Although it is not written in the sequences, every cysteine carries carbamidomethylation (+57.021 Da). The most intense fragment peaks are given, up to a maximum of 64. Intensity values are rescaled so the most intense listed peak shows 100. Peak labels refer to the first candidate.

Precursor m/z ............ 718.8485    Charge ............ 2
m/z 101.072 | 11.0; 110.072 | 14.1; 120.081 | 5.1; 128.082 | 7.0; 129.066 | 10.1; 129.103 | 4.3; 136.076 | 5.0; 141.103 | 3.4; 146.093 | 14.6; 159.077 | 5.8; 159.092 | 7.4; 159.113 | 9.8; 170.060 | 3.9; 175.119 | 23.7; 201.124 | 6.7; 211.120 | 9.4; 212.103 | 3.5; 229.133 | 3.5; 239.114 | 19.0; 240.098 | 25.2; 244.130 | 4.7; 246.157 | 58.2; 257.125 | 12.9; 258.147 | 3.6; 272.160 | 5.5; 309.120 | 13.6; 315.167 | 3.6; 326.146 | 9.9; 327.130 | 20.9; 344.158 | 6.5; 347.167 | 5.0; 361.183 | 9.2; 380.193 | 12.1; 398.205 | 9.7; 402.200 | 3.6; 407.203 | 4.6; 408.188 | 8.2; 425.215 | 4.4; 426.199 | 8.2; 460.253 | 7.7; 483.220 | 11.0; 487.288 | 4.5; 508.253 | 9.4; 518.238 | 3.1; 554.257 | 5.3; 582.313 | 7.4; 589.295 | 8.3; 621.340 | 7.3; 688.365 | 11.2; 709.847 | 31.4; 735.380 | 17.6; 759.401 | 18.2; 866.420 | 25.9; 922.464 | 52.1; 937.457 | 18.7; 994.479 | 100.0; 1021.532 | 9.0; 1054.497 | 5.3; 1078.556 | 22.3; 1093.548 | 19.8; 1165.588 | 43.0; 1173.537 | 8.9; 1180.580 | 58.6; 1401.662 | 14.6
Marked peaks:
a1	101.072
F immonium	120.081
internal GA	129.066
y1	175.119
a2	229.133
b2-H2O	239.114
b2-NH3	240.098
internal SVG	244.130
y2	246.157
b2	257.125
internal QSV	315.167
b3-H2O	326.146
b3-NH3	327.130
b3	344.158
y3	361.183
b4-H2O	425.215
b4-NH3	426.199
b5-NH3	483.220
y4	508.253
b6-NH3	554.257
y5	621.340
precursor-H2O^2	709.847
y6	735.380
y7	866.420
y8	937.457
y9	994.479
y10	1093.548
b11-H2O	1173.537
y11	1180.580
Peptide candidates: {"QQSVGAMNLFDAR": "99%"}
Modified residues: none | Molecular formula: C60H97N19O20S | Calculated mass: 1435.6878 Da | Precursor error: -3.7 ppm | Explained intensity: 60% | Protein: ANTAR domain protein (SRIMR7_02745, A0ABY3YSZ8) | Taxon: Streptomyces rimosus | Measured neutral mass: 1435.682 Da | Stretches of unproven order: none

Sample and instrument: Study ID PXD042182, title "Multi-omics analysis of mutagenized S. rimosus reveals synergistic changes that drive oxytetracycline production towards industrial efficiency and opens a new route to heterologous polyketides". The sample was sourced from Streptomyces rimosus subsp. rimosus. Recorded for this sample: material: cells. Digestion enzyme: trypsin. Measurements were performed with Q Exactive HF as the instrument. The peak lists were processed by MaxQuant, which moves fragments of known charge to their 1+ m/z.